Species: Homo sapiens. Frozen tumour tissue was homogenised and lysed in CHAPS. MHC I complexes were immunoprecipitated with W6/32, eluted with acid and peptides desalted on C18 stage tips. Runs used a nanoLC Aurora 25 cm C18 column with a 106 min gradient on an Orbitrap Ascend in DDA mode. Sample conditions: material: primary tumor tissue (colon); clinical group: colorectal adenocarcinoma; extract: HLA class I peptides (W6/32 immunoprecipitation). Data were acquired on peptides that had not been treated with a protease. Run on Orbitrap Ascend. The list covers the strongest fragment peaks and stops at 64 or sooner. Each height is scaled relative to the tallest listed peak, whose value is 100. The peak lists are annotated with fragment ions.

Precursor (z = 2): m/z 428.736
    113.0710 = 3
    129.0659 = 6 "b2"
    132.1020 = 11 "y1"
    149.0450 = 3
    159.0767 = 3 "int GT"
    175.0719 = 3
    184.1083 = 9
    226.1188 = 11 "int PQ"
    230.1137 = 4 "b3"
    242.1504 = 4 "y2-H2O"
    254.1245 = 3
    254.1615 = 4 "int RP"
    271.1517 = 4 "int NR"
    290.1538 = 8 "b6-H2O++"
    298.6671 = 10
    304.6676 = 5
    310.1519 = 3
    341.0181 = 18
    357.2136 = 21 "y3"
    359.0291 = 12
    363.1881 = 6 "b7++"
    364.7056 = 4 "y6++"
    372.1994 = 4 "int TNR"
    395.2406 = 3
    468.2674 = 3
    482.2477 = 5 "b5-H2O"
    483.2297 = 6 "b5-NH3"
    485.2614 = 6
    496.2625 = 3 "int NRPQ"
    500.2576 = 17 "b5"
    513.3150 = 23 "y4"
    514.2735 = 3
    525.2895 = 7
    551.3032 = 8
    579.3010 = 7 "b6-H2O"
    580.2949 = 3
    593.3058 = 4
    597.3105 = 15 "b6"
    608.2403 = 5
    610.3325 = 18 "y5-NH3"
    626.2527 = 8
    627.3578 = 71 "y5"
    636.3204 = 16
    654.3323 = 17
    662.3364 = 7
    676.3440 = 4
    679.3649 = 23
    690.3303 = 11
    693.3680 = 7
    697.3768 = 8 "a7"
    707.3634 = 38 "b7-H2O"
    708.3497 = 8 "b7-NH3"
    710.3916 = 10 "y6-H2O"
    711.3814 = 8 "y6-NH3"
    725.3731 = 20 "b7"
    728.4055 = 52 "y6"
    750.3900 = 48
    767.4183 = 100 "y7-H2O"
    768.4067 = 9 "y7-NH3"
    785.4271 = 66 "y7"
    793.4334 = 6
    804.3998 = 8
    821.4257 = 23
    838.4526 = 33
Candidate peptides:
1. AGTNRPQL (confidence 0.99)
Modifications: none | Theoretical neutral mass: 855.4563 Da | Intensity explained: 64% | Backbone bonds with an ion: 7 of 7 | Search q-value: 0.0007 | Taxon: Homo sapiens